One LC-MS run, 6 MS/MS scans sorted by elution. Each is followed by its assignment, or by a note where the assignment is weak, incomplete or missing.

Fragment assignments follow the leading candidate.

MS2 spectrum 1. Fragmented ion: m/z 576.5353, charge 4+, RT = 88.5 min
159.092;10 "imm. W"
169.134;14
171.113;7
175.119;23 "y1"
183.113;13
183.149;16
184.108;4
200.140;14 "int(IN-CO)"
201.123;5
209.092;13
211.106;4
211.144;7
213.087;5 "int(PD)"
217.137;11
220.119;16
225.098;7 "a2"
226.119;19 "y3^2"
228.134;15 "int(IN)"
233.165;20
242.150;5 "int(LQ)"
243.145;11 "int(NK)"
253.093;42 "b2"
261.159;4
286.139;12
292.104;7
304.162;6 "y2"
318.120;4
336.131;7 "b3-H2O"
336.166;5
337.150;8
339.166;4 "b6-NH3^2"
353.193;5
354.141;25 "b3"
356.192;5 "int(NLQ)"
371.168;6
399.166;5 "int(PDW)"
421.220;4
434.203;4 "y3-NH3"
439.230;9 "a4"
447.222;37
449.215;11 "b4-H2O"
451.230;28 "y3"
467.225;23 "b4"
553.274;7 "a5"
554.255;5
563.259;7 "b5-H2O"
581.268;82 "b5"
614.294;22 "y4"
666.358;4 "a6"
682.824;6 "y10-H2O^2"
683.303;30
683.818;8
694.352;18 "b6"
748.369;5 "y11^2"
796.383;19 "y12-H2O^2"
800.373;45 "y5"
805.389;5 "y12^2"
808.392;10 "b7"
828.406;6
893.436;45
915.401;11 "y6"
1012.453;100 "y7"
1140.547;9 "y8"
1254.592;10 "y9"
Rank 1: HDTININLQNKPDWYFER (0.75)

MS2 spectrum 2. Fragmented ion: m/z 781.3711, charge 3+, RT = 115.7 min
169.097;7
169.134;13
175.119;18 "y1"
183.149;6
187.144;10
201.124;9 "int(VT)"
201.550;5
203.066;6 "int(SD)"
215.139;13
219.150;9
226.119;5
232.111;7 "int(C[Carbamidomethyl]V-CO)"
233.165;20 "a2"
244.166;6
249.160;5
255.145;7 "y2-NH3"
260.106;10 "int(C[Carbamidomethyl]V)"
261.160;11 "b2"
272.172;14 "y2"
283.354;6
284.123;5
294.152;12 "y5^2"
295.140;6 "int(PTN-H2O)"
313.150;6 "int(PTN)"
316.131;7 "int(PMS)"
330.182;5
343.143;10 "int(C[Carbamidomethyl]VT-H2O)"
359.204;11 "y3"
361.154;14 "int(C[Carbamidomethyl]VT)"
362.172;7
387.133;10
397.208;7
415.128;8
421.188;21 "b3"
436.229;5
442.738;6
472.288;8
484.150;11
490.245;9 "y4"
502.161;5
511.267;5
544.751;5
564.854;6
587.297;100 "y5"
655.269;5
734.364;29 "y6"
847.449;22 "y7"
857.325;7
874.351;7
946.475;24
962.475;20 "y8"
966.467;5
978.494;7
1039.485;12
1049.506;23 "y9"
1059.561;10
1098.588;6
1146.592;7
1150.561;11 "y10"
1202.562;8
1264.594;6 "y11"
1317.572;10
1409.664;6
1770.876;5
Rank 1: FIC[Carbamidomethyl]VTPTNSGNTSDLFPMSPR as its M+1 isotope (0.98)
Chemical formula: C101H157N27O33S2

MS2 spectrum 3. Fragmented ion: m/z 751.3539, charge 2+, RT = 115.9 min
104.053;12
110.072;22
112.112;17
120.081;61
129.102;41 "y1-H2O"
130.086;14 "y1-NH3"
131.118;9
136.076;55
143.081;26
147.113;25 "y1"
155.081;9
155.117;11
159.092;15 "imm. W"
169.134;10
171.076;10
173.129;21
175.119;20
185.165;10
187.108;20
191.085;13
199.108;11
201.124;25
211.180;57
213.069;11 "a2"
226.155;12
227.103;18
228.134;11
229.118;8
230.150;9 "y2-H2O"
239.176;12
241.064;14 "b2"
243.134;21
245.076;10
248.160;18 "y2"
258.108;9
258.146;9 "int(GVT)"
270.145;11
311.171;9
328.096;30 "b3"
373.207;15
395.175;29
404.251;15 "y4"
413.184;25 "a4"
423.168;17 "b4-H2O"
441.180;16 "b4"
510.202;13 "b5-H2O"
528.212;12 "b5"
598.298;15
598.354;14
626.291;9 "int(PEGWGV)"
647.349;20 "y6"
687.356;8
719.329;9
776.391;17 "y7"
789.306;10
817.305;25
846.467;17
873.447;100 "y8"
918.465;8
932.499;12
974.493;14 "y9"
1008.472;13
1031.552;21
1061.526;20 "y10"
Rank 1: C[Pyro-carbamidomethyl]PSLSTPEGWGVTK (0.75)

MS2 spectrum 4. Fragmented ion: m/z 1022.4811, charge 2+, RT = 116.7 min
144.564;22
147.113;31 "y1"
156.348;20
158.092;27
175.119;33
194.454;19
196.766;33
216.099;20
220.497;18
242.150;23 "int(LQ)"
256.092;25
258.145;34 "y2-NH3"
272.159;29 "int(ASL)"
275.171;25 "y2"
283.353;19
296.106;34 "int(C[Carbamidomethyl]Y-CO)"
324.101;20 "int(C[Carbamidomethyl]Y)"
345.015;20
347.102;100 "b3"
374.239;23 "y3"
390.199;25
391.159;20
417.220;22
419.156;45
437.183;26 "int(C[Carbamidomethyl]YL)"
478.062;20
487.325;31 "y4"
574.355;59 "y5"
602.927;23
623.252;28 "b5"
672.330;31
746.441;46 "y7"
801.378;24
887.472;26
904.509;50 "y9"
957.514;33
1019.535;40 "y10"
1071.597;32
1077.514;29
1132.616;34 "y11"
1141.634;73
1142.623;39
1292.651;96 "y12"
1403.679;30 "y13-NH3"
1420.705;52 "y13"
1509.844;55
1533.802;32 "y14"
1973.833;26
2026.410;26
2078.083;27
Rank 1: ADC[Carbamidomethyl]YLQC[Carbamidomethyl]IDSATASLVQK as its M+1 isotope (0.99)
Chemical formula: C85H139N23O31S2

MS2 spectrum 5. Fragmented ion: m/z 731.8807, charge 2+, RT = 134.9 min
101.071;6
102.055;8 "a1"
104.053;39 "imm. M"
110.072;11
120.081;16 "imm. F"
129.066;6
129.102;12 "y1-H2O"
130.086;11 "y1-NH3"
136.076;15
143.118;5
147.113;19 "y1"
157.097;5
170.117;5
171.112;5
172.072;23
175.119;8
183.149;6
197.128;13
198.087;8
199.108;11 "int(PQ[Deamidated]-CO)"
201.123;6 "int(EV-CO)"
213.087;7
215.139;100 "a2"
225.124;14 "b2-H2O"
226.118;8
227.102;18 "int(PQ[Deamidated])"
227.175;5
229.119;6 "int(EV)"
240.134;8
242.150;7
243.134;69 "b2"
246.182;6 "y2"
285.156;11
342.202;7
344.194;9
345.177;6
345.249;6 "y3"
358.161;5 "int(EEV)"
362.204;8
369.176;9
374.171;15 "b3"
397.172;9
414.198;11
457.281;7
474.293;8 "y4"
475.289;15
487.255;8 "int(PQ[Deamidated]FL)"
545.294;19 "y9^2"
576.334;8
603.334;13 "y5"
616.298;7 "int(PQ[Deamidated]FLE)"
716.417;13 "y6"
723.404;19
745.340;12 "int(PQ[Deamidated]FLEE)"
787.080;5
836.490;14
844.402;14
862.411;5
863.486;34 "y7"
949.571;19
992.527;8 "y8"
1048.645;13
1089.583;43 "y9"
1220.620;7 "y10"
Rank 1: EIMPQ[Deamidated]FLEEVVK (0.99)
Chemical formula: C67H107N13O21S

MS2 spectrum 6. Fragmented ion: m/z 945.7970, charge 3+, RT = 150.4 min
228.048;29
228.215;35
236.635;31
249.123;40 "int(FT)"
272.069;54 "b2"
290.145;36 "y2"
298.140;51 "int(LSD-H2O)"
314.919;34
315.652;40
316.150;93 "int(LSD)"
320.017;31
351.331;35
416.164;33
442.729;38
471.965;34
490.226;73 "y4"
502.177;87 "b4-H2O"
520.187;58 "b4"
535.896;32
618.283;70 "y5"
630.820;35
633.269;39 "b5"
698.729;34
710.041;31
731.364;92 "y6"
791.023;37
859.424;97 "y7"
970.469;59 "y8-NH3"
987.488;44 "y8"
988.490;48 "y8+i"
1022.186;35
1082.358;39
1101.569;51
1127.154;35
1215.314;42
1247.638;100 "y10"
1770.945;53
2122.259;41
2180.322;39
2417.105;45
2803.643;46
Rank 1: C[Carbamidomethyl]Q[Ammonia-loss]FTLKPLSDC[Carbamidomethyl]VGVFLQQLQAEDR (0.40)

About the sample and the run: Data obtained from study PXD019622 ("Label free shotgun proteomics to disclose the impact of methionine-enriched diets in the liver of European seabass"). The biological material was derived from Dicentrarchus labrax. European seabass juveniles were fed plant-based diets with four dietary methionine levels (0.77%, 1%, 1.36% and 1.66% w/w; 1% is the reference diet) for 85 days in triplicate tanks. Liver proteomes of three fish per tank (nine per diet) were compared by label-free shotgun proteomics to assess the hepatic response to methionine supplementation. Conditions of this sample: material: liver; time: 85 days of feeding. Proteins were cut into peptides with trypsin. Tandem mass spectra were obtained on Q Exactive.